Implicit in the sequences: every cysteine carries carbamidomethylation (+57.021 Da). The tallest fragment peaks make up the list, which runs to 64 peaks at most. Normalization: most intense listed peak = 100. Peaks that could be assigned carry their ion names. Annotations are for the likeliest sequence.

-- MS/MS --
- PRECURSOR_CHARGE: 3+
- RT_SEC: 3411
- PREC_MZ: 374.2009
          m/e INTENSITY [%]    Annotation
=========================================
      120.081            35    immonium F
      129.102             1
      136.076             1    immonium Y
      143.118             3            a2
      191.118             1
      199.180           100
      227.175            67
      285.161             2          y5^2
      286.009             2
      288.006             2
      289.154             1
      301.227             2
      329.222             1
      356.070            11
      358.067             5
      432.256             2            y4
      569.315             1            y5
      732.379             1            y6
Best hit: GLAFYHSLGR (fairly high)
PTMs: none; Molecular formula: C52H77N15O13; Theoretical neutral mass: 1119.5825 Da; Precursor error: -1.5 ppm; Protein: Vacuolar assembly/sorting protein VPS8 (A0A0F7SKX7); Residues: 467-476; Species: Phaffia rhodozyma; Precursor neutral mass: 1119.581 Da; Order not shown by the fragments: G1-F4, S7-R10

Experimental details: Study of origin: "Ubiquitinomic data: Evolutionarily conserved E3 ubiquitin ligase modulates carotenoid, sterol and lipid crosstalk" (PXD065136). Organism(s): Phaffia rhodozyma. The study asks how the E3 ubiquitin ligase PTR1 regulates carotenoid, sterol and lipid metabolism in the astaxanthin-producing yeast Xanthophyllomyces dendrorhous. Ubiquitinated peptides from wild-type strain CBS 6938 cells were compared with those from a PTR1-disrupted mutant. Proteins were extracted from 12 h cultures in urea buffer, alkylated with iodoacetamide, digested with trypsin and desalted on C18. K-ε-GG peptides were enriched by antibody. Analysis used nanoLC C18 on a Q Exactive HF-X in positive mode, DDA top20 with HCD. Digestion of the proteins employed trypsin. The spectra come from Q Exactive HF-X, and fragmentation was by HCD.